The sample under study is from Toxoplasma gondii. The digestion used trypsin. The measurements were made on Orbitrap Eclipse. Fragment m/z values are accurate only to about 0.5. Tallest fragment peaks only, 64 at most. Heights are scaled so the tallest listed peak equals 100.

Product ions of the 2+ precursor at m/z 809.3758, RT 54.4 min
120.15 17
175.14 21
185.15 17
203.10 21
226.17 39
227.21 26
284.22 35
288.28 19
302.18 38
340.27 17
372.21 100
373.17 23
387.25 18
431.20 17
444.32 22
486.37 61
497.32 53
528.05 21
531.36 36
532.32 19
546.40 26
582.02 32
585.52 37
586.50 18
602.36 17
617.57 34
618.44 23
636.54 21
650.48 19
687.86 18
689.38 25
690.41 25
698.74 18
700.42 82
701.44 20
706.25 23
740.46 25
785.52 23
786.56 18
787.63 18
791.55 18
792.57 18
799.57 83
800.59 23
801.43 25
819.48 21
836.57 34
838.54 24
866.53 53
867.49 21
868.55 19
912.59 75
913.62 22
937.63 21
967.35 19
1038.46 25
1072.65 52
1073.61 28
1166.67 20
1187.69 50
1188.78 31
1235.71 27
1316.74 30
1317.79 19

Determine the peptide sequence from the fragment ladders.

The precursor at m/z 809.3758, charge 2+, has a neutral mass of 1616.737 Da.

y ladder from the C-terminus, baseline water + proton = 19.018:
y? 372.21: +353.19 = residues left unassigned
y? 486.37: +114.16 = N
y? 585.52: +99.15 = V
y? 700.42: +114.90 = D
y? 799.57: +99.15 = V
y? 912.59: +113.02 = L/I
y? 1072.65: +160.06 = C(+57.02)
y? 1187.69: +115.04 = D
y? 1316.74: +129.05 = E
Final y -> MH+: 301.00 = a mass that would fit D + W

b series, read from the N-terminus, starting from a proton (1.007):
b2 203.10: +202.09 = a mass that would fit A + M, or D + S, or T + T
b3 302.18: +99.08 = V
b4 431.20: +129.02 = E
b5 546.40: +115.20 = D
b6 706.25: +159.85 = C(+57.02)
b7 819.48: +113.23 = L/I

Reading, N- to C-terminus: [202.09 Da]VEDC(+57.02)LVDVN[353.19 Da] (unresolved stretches are given as masses). Read L as L or I.

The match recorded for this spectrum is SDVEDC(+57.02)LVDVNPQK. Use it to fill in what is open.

Gap 202.09 -> SD (202.059)
Gap 353.19 -> PQK (353.206)
Its calculated mass is 1616.735 Da, and the precursor gives 1616.737.

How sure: 99%
Peak labels: y3+ = 372.21 | y7+ = 799.57 | y6+ = 700.42 | y8+ = 912.59 | y4+ = 486.37 | y9+ = 1072.65 | y10+ = 1187.69 | b3+ = 302.18 | y5+ = 585.52 | b3-H2O+ = 284.22 | y10+ M+1 = 1188.78 | y11+ = 1316.74 | y9+ M+1 = 1073.61 | b5+ = 546.40 | b7-H2O+ = 801.43 | y3+ M+1 = 373.17 | b6+ = 706.25 | y8+ M+1 = 913.62 | b2+ = 203.10 | a2+ = 175.14 | b7+ = 819.48 | y6+ M+1 = 701.44 | y11+ M+1 = 1317.79 | y5+ M+1 = 586.50 | b2-H2O+ = 185.15 | b4+ = 431.20